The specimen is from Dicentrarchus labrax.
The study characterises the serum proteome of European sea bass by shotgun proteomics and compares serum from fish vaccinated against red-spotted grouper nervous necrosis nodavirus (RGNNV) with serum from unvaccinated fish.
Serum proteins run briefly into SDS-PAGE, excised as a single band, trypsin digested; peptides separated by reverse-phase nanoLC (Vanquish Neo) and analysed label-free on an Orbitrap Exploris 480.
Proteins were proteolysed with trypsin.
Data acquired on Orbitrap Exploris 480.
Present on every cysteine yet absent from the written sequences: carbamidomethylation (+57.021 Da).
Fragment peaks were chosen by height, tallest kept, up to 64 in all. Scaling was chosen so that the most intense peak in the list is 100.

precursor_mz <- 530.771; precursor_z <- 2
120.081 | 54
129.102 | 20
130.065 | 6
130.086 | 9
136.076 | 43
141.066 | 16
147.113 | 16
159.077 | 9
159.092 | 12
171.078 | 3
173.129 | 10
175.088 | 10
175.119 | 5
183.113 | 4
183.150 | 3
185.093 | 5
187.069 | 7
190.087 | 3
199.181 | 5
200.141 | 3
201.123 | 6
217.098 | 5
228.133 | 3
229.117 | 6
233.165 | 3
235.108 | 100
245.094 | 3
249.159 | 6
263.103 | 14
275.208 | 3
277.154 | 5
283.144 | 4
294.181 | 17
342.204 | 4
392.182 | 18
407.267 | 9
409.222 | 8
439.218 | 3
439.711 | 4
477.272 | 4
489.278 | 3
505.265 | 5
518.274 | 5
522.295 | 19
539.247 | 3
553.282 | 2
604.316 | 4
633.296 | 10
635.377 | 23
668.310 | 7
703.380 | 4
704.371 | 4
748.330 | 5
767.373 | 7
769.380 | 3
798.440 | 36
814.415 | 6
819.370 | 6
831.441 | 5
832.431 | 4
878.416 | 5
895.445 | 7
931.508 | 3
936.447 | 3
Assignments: 147.113: y1+ +K, 294.181: y2+ +F, 407.267: y3+ +L, 522.295: y4+ +D, 635.377: y5+ +I, 798.440: y6+ +Y, 263.103: b2+ +DF, 539.247: b4+ +YI, 129.102: y1-H2O+, 130.086: y1-NH3+, 277.154: y2-NH3+, 505.265: y4-NH3+, 245.094: b2-H2O+, 235.108: a2+, 201.123: ID-CO internal, 229.117: ID internal, 342.204: IDL internal, 392.182: YID internal, 120.081: imm F, 136.076: imm Y
Proposed sequence: DFYIDLFK
Confidence: 99%
Mods: none; Chemical formula: C53H73N9O14; Share of listed intensity explained: 64%; Bonds covered: 6 of 7; From protein: C3/C5 convertase (si:ch1073-280e3.1, A0A8C4IF69); Residues: 788-795; Neutral mass: 1059.527 Da; Order taken from the database: D1-F2